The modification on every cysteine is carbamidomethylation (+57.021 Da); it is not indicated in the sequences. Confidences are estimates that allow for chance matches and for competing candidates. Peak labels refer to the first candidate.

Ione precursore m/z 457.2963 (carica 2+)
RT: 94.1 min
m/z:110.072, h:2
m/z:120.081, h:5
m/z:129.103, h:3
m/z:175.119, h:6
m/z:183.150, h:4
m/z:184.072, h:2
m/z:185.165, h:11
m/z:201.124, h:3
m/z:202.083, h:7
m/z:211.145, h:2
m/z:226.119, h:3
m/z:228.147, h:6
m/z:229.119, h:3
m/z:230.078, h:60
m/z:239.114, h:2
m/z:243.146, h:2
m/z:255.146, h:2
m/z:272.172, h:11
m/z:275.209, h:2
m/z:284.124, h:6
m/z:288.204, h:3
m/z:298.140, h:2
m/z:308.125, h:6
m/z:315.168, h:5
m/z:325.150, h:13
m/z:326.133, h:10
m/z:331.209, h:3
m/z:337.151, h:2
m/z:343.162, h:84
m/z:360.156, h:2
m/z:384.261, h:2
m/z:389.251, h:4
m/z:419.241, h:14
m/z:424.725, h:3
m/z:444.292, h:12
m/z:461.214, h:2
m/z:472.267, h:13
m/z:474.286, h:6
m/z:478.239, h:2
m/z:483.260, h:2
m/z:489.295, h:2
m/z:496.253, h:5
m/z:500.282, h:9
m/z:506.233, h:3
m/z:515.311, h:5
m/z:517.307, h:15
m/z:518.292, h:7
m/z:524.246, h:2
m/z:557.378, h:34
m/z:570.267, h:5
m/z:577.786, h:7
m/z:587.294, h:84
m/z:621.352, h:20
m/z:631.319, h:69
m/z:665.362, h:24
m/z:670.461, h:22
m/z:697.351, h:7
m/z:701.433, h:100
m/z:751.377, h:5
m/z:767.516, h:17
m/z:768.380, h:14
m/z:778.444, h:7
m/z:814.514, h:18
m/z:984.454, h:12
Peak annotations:
* 175.12 = y1
* 288.20 = y2
* 517.31 = y4
* 701.43 = y6
* 814.51 = y7
* 500.28 = y4-NH3
* 185.17 = a2
Putative peptide: VLALTQLR
Certainty: 98%
Modified residues: none | Calculated monoisotopic mass: 912.5757 Da | Share of listed intensity explained: 20% | From protein: Protein SEY1 homolog (BN1205_100080, A0A125YGV4) | Position in protein: 581-588 | Organism: Toxoplasma gondii

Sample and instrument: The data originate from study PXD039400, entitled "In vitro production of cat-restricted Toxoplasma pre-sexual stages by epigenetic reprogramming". The study covers Homo sapiens and Toxoplasma gondii RH. Digest: trypsin. Run on Q Exactive HF.